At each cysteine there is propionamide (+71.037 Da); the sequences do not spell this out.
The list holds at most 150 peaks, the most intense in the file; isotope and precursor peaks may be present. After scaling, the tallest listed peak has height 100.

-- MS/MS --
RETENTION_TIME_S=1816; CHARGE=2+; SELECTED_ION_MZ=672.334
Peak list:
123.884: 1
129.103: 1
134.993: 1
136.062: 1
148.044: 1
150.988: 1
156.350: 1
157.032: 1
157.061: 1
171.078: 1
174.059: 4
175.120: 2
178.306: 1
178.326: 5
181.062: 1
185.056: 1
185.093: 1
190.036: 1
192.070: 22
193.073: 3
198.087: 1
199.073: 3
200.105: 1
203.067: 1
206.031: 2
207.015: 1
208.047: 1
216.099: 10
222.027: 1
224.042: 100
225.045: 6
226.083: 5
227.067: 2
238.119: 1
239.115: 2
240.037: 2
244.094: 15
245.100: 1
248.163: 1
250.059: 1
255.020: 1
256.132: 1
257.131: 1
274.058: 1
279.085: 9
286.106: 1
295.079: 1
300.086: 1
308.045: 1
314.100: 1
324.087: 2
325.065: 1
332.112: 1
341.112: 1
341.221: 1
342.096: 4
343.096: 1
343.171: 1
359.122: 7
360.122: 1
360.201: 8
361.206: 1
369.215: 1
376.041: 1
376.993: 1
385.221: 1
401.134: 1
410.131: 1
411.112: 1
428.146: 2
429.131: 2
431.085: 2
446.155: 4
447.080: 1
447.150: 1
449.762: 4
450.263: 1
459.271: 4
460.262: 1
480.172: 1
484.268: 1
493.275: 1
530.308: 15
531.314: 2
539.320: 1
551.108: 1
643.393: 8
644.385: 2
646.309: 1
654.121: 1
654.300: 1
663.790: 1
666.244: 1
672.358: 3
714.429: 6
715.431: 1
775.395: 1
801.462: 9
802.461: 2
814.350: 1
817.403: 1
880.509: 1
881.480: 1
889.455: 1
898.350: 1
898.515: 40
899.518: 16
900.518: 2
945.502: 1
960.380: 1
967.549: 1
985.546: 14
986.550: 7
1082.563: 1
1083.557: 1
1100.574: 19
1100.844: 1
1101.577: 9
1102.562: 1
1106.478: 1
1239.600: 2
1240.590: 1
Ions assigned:
* 175.120 = y1
* 360.201 = y3
* 459.271 = y4
* 530.308 = y5
* 643.393 = y6
* 714.429 = y7
* 801.462 = y8
* 898.515 = y9
* 449.762 = y9++
* 985.546 = y10
* 493.275 = y10++
* 1100.574 = y11
* 244.094 = b2
* 359.122 = b3
* 446.155 = b4
* 343.171 = y3-NH3
* 880.509 = y9-H2O
* 484.268 = y10-H2O++
* 1082.563 = y11-H2O
* 1083.557 = y11-NH3
* 226.083 = b2-H2O
* 227.067 = b2-NH3
* 341.112 = b3-H2O
* 342.096 = b3-NH3
* 428.146 = b4-H2O
* 429.131 = b4-NH3
* 216.099 = a2
* 185.056 = internal-DS-H2O
* 185.093 = internal-SP
* 203.067 = internal-DS
* 238.119 = internal-PSA-H2O
* 256.132 = internal-PSA
* 314.100 = internal-EDS-H2O
* 332.112 = internal-EDS
* 341.221 = internal-IAVG
* 369.215 = internal-PSAI
* 539.320 = internal-PSAIAV
* 245.100 = b2 iso1
* 343.096 = b3-NH3 iso1
* 360.122 = b3 iso1
* 361.206 = y3 iso1
* 450.263 = y9++ iso1
* 531.314 = y5 iso1
* 715.431 = y7 iso1
* 802.461 = y8 iso1
* 899.518 = y9 iso1
* 900.518 = y9 iso2
* 986.550 = y10 iso1
* 1101.577 = y11 iso1
Best match: NEDSPSAIAVGQR, probability 99%
PTMs: none
Formula: C54H90N18O22

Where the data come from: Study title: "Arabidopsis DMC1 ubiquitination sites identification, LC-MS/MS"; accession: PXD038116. Experimental condition: organism: Arabidopsis thaliana; material: recombinant DMC1 protein purified from Escherichia coli; treatment: in vitro ubiquitination assay. Protein cleavage by trypsin. The instrument was Orbitrap Fusion Lumos.